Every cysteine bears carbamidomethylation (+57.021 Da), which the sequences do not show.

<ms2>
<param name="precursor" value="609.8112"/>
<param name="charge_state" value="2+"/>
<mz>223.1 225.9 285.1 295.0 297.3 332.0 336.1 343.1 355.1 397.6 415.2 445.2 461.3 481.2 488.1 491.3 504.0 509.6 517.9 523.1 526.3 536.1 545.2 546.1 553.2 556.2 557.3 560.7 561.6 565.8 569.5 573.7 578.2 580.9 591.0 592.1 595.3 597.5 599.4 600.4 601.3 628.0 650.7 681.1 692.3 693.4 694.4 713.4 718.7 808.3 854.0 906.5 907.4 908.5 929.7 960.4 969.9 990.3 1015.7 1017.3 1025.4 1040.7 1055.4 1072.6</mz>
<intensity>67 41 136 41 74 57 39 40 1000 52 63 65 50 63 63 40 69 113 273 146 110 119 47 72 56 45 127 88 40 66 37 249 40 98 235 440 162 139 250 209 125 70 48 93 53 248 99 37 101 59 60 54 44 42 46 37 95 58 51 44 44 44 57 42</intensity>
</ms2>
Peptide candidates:
1. LAQNVTMEQGK: 0.99
Chemical formula: C50H87N15O18S | Calculated mass: 1217.6074 Da | Mass error: +0.3 ppm | Share of listed intensity explained: 24% | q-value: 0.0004 | Organism: Ceratopteris richardii
Peaks accounted for: 285.1 = a3 | 295.0 = b3-H2O | 332.0 = y3 | 461.3 = y4 | 517.9 = y9 2+ | 526.3 = b5 | 592.1 = y5 | 693.4 = y6 | 694.4 = y6 M+1 | 906.5 = y8 | 1055.4 = b10-NH3 | 1072.6 = b10

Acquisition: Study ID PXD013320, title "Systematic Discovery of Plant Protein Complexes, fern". The sample analysed here came from Ceratopteris richardii. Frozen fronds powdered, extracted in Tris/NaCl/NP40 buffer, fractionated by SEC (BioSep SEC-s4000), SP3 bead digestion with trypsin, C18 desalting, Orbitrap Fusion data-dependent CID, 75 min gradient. Recorded for this sample: run type: fraction series; material: frond extract; extract: native extract, size exclusion chromatography. Proteins were subjected to digestion with trypsin. The instrument was Orbitrap Fusion. Expect fragment mass errors of up to 0.5 m/z.